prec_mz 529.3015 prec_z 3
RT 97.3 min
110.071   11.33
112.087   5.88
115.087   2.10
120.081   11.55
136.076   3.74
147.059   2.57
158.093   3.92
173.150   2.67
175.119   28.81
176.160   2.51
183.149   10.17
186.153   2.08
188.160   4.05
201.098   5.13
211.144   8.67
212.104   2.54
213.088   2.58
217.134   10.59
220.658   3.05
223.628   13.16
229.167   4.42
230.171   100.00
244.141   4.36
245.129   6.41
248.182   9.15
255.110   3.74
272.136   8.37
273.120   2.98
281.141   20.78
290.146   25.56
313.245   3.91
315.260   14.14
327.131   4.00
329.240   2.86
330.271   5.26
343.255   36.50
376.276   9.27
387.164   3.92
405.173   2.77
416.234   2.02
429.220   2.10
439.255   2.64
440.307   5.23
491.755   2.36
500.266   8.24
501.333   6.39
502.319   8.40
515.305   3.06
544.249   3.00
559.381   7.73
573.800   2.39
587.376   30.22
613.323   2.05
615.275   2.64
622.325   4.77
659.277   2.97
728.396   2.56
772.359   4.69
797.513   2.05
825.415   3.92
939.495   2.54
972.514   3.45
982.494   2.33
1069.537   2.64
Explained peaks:
y1 175.12
y2 290.15
y3 2+ 223.63
y4 2+ 281.14
y8 2+ 500.27
y9 2+ 573.80
y10 2+ 622.33
b1 343.26
b2 440.31
b3 587.38
b5 797.51
y1-NH3 158.09
y2-NH3 273.12
y3-NH3 429.22
y4-NH3 544.25
y4-H2O 2+ 272.14
y5-NH3 659.28
y6-NH3 772.36
y8-NH3 982.49
y8-NH3 2+ 491.76
y10-H2O 2+ 613.32
a1 315.26
a3 559.38
internal PI-CO 183.15
internal PI 211.14
internal PF-CO 217.13
internal PF 245.13
internal DDR 387.16
internal PIID 439.26
imm(R-NH3) 112.09
imm(F) 120.08
intact tag 230.17
Sequence: [TMT6plex]-LPFPIIDDRN[Deamidated]R - 99%
Formula: C69[13C]4H117N18[15N]O20; Precursor mass error: -0.0 ppm; Intensity explained: 75%; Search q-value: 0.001; Protein match: Peroxiredoxin-6 (PRDX6, P30041); Position in protein: 98-108; Organism: Homo sapiens; Residues the ladder does not order: P4-I5, I6-D7

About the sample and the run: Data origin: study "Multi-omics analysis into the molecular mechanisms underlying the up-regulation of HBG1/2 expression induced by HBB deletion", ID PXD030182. The sample derives from Homo sapiens. Experimental condition: strain: HUDEP2; material: cells; mixed conditions: wild type and HBB knockout. Proteins were proteolysed with trypsin. Run on LTQ Orbitrap, fragmented with HCD.